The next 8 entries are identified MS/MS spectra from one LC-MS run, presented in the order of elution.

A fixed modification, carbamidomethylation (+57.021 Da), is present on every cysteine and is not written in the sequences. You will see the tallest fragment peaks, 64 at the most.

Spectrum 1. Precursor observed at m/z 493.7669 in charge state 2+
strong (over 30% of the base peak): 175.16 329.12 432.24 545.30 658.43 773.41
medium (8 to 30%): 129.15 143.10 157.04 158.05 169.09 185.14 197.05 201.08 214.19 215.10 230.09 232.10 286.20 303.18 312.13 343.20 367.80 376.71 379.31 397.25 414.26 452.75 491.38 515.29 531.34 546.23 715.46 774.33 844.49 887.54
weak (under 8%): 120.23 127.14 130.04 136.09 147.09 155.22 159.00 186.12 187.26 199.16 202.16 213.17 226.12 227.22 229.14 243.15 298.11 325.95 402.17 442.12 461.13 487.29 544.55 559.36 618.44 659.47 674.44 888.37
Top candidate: VNDIIEAGR (confidence 99%)
Matched intensity: 56%; Protein match: Hydrolase of the alpha/beta superfamily protein (MSMEG_6597, A0R6M1); Residues: 83-91; Organism: Mycolicibacterium smegmatis
Fragment matches: y(1)+ = 175.16, y(2)+ = 232.10, y(3)+ = 303.18, y(4)+ = 432.24, y(5)+ = 545.30, y(6)+ = 658.43, y(7)+ = 773.41, y(8)+ = 887.54, b(2)+ = 214.19, b(3)+ = 329.12, b(4)+ = 442.12, y(1)-H2O+ = 157.04, y(3)-NH3+ = 286.20, b(2)-NH3+ = 197.05, b(3)-NH3+ = 312.13, y(4)-H2O+ or a(4)+ = 414.26, y(5)+ isotope = 546.23, y(6)+ isotope = 659.47, y(7)+ isotope = 774.33, y(8)+ isotope = 888.37

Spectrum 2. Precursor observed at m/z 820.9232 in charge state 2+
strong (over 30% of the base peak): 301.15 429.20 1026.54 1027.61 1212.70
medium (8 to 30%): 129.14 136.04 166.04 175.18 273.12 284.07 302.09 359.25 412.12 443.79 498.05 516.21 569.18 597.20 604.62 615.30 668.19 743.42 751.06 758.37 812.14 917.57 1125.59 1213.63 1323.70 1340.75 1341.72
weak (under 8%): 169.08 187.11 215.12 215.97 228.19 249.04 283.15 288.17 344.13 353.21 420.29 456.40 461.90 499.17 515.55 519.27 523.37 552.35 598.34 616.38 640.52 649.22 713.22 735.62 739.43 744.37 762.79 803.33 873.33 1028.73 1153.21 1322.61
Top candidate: YHQSVPADLAAEALR (confidence 99%)
Matched intensity: 65%; Protein match: Thymidylate kinase (MSMEG_1873, A0QTK1); Residues: 39-53; Organism: Mycolicibacterium smegmatis
Fragment matches: y(1)+ = 175.18, y(2)+ = 288.17, y(3)+ = 359.25, y(7)+ = 743.42, y(10)+ = 1026.54, y(11)+ = 1125.59, y(12)+ = 1212.70, y(13)+ = 1340.75, y(14)++ = 739.43, b(2)+ = 301.15, b(3)+ = 429.20, b(4)+ = 516.21, b(5)+ = 615.30, y(9)-H2O++ = 456.40, y(13)-NH3+ = 1323.70, b(2)-H2O+ = 283.15, b(2)-NH3+ = 284.07, b(3)-NH3+ = 412.12, b(5)-H2O+ = 597.20, a(2)+ = 273.12, p-H2O++ = 812.14, y(7)+ isotope = 744.37, y(10)+ isotope = 1027.61, y(12)+ isotope = 1213.63, y(13)+ isotope = 1341.72

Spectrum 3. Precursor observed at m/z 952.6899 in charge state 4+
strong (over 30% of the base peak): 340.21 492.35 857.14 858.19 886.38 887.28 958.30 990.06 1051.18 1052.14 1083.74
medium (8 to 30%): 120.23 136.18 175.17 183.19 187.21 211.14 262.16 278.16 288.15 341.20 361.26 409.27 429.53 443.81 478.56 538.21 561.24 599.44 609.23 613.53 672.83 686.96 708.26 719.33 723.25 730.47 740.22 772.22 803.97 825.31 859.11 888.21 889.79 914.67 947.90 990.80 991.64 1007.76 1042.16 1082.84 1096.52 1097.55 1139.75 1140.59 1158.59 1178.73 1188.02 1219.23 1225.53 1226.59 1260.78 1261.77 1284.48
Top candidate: DGVHEAGGYPLEFGTISVSDGISM(+15.99)GHEGM(+15.99)HFSLVSR (confidence 99%)
Matched intensity: 43%; Protein match: Dihydroxy-acid dehydratase (ilvD, I7FCR6); Residues: 73-108; Organism: Mycolicibacterium smegmatis
Fragment matches: y(1)+ = 175.17, y(2)+ = 262.16, y(3)+ = 361.26, y(5)+ = 561.24, y(6)+ = 708.26, y(10)+ = 1178.73, y(14)++ = 803.97, y(18)++ = 990.06, y(20)++ = 1082.84, y(21)++ = 1139.75, b(4)+ = 409.27, b(5)+ = 538.21, b(6)+ = 609.23, b(8)+ = 723.25, b(9)+ = 886.38, b(9)++ = 443.81, b(10)++ = 492.35, b(11)+ = 1096.52, b(12)+ = 1225.53, b(12)++ = 613.53, b(13)++ or y(12)++ = 686.96, Imm-F = 120.23, Imm-Y = 136.18, b(9)+ isotope = 887.28, b(11)+ isotope = 1097.55, b(12)+ isotope = 1226.59

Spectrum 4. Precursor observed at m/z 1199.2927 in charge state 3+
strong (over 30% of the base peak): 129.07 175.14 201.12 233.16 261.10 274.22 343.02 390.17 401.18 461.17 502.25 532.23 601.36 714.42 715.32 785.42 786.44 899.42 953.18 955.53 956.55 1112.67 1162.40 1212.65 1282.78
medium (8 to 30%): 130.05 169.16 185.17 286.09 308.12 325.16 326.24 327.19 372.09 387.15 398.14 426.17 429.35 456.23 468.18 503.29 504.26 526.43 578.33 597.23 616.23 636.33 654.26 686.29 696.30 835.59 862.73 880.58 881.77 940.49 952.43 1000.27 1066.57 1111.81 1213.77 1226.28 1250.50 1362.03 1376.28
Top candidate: M(+15.99)IEAAEVSGELKPGGTIVEPTSGNTGVGLALVAQQR (confidence 90%)
Matched intensity: 51%; Protein match: Cystathionine beta-synthase (MSMEG_5270, A0R2X8); Residues: 51-86; Organism: Mycolicibacterium smegmatis
Fragment matches: y(1)+ = 175.14, y(4)+ = 502.25, y(5)+ = 601.36, y(6)+ = 714.42, y(7)+ = 785.42, y(9)+ = 955.53, y(12)+ = 1212.65, y(16)++ = 786.44, y(18)++ = 899.42, y(34)+++ = 1112.67, b(2)+ = 261.10, b(3)+ = 390.17, b(4)+ = 461.17, b(5)+ = 532.23, b(13)++ = 686.29, b(14)++ = 715.32, y(2)-NH3+ = 286.09, y(8)-H2O+ = 880.58, b(3)-H2O+ = 372.09, a(2)+ = 233.16, a(5)+ = 504.26, y(4)+ isotope = 503.29, y(9)+ isotope = 956.55, y(12)+ isotope = 1213.77

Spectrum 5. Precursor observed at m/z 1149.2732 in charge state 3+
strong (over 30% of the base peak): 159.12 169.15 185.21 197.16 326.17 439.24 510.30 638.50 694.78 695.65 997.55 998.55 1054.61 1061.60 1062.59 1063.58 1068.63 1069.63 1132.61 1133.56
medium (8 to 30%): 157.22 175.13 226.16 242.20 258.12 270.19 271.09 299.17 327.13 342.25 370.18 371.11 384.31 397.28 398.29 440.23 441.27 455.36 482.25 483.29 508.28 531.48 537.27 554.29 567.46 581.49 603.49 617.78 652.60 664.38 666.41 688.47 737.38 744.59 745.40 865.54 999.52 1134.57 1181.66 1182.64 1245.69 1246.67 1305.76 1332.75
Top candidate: IAGGLAAAGIGHGDAVGVLAGFPVEIAPTAQGVWM(+15.99)R (confidence 90%)
Matched intensity: 33%; Protein match: Putative ligase MSMEG_5435/MSMEI_5285 (MSMEG_5435, A0R3D6); Residues: 42-77; Organism: Mycolicibacterium smegmatis
Fragment matches: y(1)+ = 175.13, y(3)+ = 508.28, y(5)+ = 664.38, y(9)+ = 1061.60, y(9)++ = 531.48, y(10)+ = 1132.61, y(11)+ = 1245.69, y(13)++ = 737.38, b(2)+ = 185.21, b(3)+ = 242.20, b(4)+ = 299.17, b(6)+ = 483.29, b(7)+ = 554.29, b(14)++ = 581.49, b(16)++ = 666.41, b(17)++ = 694.78, b(18)++ = 744.59, a(5)+ = 384.31, a(6)+ = 455.36, a(2)+ or y(1)-H2O+ = 157.22, Imm-W = 159.12, y(10)+ isotope = 1133.56, y(11)+ isotope = 1246.67

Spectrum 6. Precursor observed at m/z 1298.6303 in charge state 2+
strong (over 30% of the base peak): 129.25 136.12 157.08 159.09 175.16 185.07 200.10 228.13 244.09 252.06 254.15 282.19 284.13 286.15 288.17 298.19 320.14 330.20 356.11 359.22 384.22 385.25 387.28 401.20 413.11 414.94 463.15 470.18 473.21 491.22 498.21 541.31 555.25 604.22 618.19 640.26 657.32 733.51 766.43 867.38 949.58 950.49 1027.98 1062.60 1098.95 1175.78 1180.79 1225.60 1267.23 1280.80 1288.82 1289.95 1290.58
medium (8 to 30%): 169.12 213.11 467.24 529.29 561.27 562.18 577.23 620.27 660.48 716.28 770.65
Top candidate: M(+15.99)VHNGIEYSDMQLIGEAYQLLR (confidence 99%)
Matched intensity: 30%; Protein match: 6-phosphogluconate dehydrogenase, decarboxylating (gnd, A0QYE7); Residues: 194-215; Organism: Mycolicibacterium smegmatis
Fragment matches: y(1)+ = 175.16, y(2)+ = 288.17, y(3)+ = 401.20, y(4)+ = 529.29, y(8)+ = 949.58, y(9)+ = 1062.60, b(3)+ = 384.22, b(4)+ = 498.21, b(5)+ = 555.25, a(3)+ = 356.11, y(10)+ or y(20)++ = 1175.78, p-H2O++ = 1289.95, Imm-Y = 136.12, y(8)+ isotope = 950.49

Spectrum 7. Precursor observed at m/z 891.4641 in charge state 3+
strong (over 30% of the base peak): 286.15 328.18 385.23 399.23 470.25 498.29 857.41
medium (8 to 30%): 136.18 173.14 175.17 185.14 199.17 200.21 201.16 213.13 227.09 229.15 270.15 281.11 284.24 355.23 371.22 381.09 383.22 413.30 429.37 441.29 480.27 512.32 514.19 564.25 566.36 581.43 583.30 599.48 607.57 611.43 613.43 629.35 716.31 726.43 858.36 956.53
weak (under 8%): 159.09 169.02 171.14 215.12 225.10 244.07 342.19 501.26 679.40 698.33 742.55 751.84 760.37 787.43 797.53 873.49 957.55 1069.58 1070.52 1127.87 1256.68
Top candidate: LITATVDEGLNEIAYIVPGLGDAGDR (confidence 90%)
Matched intensity: 35%; Protein match: Uracil phosphoribosyltransferase (upp, A0QT32); Residues: 177-202; Organism: Mycolicibacterium smegmatis
Fragment matches: y(1)+ = 175.17, y(8)+ = 760.37, y(9)+ = 857.41, y(9)++ = 429.37, y(10)+ = 956.53, y(11)+ = 1069.58, b(2)+ = 227.09, b(3)+ = 328.18, b(4)+ = 399.23, b(6)+ = 599.48, b(12)+ = 1256.68, b(6)-H2O+ = 581.43, a(2)+ = 199.17, a(4)+ = 371.22, b(4)-H2O+ or y(8)++ = 381.09, Imm-Y = 136.18, y(9)+ isotope = 858.36, y(10)+ isotope = 957.55

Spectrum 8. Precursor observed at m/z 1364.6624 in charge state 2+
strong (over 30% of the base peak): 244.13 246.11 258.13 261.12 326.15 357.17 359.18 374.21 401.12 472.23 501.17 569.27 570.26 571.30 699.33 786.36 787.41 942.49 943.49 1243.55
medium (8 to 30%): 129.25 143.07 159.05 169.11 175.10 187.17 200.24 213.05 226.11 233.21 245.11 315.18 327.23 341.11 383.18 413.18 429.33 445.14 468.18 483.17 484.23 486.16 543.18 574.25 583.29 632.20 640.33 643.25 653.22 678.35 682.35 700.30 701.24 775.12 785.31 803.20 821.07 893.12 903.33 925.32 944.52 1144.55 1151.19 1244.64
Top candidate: VDADAAGADMDDILWQVPYLPIDPK (confidence 90%)
Matched intensity: 37%; Protein match: 2-isopropylmalate synthase (leuA, I7GGA0); Residues: 390-414; Organism: Mycolicibacterium smegmatis
Fragment matches: y(2)+ = 244.13, y(3)+ = 359.18, y(4)+ = 472.23, y(5)+ = 569.27, y(6)+ = 682.35, y(8)+ = 942.49, b(4)+ = 401.12, b(6)+ = 543.18, b(9)+ = 786.36, y(2)-H2O+ = 226.11, y(3)-H2O+ = 341.11, b(4)-H2O+ = 383.18, b(8)-H2O+ = 653.22, a(2)+ = 187.17, a(3)+ = 258.13, a(8)+ = 643.25, Imm-W = 159.05, b(9)+ isotope = 787.41

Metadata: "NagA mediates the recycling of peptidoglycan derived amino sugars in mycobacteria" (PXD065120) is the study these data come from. Source organism: Mycolicibacterium smegmatis. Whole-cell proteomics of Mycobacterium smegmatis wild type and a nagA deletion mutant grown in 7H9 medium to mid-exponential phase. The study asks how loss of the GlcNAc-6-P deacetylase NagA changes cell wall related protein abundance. Conditions of this sample: material: whole cells; medium: Middlebrook 7H9; time: mid-exponential phase (OD600 0.8); genotype: nagA deletion mutant. Protease used: trypsin. Mass spectrometer used: Orbitrap Fusion. Fragments were measured at unit resolution, so match them within 0.5 m/z.